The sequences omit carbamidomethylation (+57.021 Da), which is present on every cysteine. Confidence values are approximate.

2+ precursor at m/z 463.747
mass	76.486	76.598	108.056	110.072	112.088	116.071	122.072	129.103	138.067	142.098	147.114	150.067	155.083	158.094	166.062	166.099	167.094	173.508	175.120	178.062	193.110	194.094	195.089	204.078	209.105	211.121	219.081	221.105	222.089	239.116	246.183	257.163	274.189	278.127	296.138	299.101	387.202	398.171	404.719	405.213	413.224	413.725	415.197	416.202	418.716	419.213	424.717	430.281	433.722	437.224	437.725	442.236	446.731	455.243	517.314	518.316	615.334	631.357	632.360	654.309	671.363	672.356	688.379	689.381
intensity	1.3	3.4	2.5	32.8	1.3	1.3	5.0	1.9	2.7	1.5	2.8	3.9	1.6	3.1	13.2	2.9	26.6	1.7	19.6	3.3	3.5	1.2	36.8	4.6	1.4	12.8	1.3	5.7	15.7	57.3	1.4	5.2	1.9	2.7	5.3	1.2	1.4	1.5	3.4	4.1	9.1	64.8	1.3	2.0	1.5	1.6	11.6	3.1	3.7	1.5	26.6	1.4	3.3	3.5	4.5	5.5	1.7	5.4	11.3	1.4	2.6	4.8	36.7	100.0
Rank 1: THGNSGVVR - 0.99
Modified residues: none; Chemical formula: C37H63N15O13; Matched intensity: 34%
Assigned peaks:
| m/z | ion |
|---|---|
| 110.072 | immonium H |
| 112.088 | immonium R-NH3 |
| 158.094 | y(1)-NH3 |
| 175.120 | y(1) |
| 211.121 | a(2) |
| 221.105 | b(2)-H2O |
| 239.116 | b(2) |
| 257.163 | y(2)-NH3 |
| 274.189 | y(2) |
| 278.127 | b(3)-H2O |
| 296.138 | b(3) |
| 413.224 | y(8)²⁺ |
| 430.281 | y(4) |
| 517.314 | y(5) |
| 631.357 | y(6) |
| 688.379 | y(7) |

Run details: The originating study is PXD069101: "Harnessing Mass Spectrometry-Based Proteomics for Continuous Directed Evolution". Species sampled: Saccharomyces cerevisiae. Experimental condition: method: nano C18 LC, Orbitrap Fusion DDA, label-free. Digest: trypsin. Fragmentation = HCD.